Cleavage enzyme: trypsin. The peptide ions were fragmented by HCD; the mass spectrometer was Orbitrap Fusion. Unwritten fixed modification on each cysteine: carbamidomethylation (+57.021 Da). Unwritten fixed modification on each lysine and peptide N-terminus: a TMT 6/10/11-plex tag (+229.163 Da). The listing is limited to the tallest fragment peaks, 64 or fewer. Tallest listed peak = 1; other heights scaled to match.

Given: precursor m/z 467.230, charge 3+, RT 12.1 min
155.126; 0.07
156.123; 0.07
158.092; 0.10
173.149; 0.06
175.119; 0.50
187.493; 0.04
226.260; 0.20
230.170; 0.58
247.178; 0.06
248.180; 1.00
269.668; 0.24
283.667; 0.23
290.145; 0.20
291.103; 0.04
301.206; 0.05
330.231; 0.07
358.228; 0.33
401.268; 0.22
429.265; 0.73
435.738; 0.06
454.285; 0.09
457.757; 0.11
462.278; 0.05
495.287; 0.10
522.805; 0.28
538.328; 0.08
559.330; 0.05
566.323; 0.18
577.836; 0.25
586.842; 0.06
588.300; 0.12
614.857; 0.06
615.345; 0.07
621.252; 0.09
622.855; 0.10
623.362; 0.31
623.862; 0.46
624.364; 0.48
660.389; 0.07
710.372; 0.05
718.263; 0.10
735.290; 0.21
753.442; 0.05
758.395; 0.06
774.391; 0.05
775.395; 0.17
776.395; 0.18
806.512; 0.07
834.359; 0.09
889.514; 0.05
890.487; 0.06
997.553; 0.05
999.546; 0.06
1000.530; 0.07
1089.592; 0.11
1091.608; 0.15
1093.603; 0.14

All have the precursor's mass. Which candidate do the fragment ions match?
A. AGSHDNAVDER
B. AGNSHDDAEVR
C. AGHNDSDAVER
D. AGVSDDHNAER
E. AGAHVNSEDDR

Answer: E

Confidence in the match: 99%
Peak assignments:
- 175.119: y1
- 290.145: y2
- 621.252: y5
- 735.290: y6
- 834.359: y7
- 301.206: b1
- 358.228: b2
- 429.265: b3
- 566.323: b4
- 283.667: b4++
- 158.092: y1-NH3
- 718.263: y6-NH3
- 330.231: a2
- 401.268: a3
- 538.328: a4
- 230.170: whole tag